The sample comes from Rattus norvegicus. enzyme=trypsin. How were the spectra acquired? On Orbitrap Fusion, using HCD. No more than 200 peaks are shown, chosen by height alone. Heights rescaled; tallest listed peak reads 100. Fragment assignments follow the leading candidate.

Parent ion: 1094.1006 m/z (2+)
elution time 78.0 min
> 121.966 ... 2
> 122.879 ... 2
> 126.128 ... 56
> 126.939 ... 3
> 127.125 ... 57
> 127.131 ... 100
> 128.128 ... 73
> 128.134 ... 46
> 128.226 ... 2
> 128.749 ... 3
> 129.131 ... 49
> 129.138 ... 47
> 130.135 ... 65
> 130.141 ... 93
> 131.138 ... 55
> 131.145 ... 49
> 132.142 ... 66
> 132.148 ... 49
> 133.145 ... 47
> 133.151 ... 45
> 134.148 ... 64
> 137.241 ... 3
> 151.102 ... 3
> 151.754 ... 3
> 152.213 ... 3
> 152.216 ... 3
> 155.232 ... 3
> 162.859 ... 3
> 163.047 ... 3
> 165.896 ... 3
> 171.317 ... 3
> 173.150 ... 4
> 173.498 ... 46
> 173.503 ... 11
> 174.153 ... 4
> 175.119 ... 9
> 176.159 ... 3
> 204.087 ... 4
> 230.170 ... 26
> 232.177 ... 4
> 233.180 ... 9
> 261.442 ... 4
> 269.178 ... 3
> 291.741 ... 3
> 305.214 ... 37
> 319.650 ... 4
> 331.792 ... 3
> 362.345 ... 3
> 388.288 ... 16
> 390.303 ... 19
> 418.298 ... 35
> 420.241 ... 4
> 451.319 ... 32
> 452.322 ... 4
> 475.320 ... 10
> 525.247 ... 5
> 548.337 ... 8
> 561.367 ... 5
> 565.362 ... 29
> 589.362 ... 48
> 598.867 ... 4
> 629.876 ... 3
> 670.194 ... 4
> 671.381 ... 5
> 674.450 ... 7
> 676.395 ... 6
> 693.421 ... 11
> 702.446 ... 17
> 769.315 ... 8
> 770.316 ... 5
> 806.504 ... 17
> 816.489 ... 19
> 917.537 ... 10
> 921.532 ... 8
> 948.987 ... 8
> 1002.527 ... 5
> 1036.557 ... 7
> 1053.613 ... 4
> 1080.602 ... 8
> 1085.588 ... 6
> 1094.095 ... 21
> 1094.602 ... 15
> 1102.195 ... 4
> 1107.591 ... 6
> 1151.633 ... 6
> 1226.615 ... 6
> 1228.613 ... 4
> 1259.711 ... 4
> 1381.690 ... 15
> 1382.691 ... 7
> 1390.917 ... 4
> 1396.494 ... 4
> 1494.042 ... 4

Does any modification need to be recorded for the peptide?
Yes. The peptide carries the following: a TMTpro tag on the N-terminus and a TMTpro tag on K14.

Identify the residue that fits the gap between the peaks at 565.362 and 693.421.
Delta = 128.059; match: glutamine (Q) (residue mass 128.059).

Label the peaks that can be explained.
126.128 = reporter | 127.125 = reporter | 127.131 = reporter | 128.128 = reporter | 128.134 = reporter | 129.131 = reporter | 129.138 = reporter | 130.135 = reporter | 130.141 = reporter | 131.138 = reporter | 131.145 = reporter | 132.142 = reporter | 132.148 = reporter | 133.145 = reporter | 133.151 = reporter | 134.148 = reporter | 305.214 = tag ion | 390.303 = a1 | 418.298 = b1 | 451.319 = y1 | 452.322 = y1 13C | 475.320 = b2 | 548.337 = y2-NH3 | 561.367 = a3 | 565.362 = y2 | 589.362 = b3 | 674.450 = a4 | 676.395 = y3-NH3 | 693.421 = y3 | 702.446 = b4 | 806.504 = y4 | 816.489 = b5 | 917.537 = b6 | 921.532 = y5 | 1036.557 = y6 | 1080.602 = b7 | 1085.588 = p-NH3²⁺ | 1094.095 = p²⁺ | 1094.602 = p²⁺ 13C | 1107.591 = y7 | 1151.633 = b8 | 1381.690 = b10 | 1382.691 = b10 13C

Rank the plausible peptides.
[TMTpro]-LGNINTYADDLQNK[TMTpro] (prob. 99%)

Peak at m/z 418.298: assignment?
The peak at m/z 418.298 is assigned to b1, which represents the first residue (L), charge 1+.

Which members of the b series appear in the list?
b1, b2, b3, b4, b5, b6, b7, b8 and b10.

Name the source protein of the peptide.
Apolipoprotein A-IV (Apoa4, P02651), residues 66 to 79.

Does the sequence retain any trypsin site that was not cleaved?
Missed sites: 0.